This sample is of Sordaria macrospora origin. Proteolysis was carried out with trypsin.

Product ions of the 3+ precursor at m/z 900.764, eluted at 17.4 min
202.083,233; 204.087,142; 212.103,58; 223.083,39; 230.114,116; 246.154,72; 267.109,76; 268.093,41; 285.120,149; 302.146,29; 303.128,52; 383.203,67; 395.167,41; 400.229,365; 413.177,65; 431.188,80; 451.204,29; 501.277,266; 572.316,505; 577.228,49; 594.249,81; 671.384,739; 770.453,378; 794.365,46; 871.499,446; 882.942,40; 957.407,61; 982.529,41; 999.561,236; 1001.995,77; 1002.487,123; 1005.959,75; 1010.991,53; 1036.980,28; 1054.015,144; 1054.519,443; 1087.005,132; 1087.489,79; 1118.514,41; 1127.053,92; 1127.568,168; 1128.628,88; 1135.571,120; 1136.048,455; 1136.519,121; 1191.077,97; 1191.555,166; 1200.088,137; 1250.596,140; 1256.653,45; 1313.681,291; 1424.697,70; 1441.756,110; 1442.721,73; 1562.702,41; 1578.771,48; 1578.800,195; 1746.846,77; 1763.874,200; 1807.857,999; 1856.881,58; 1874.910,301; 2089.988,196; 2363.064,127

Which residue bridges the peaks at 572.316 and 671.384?
The spacing of 99.068 matches valine (V), whose residue mass is 99.068.

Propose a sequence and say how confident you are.
#1 NSTQYSQQGQHQGEQQTVVATPQR (confident)

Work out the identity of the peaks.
[(400.229, "y3"), (501.277, "y4"), (572.316, "y5"), (671.384, "y6"), (770.453, "y7"), (871.499, "y8"), (999.561, "y9"), (1256.653, "y11"), (1313.681, "y12"), (1441.756, "y13"), (1578.800, "y14"), (1763.874, "y16"), (1054.015, "y19^2"), (202.083, "b2"), (303.128, "b3"), (431.188, "b4"), (594.249, "b5"), (383.203, "y3-NH3"), (982.529, "y9-NH3"), (1424.697, "y13-NH3"), (1746.846, "y16-NH3"), (1874.910, "y17-NH3"), (1001.995, "y18-NH3^2"), (2089.988, "y19-NH3"), (1191.077, "y21-NH3^2"), (285.120, "b3-H2O"), (413.177, "b4-H2O"), (577.228, "b5-NH3"), (957.407, "b17-NH3^2"), (212.103, "int. TQ-H2O"), (230.114, "int. TQ"), (451.204, "int. QGQH")]

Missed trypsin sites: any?
Missed cleavages: none.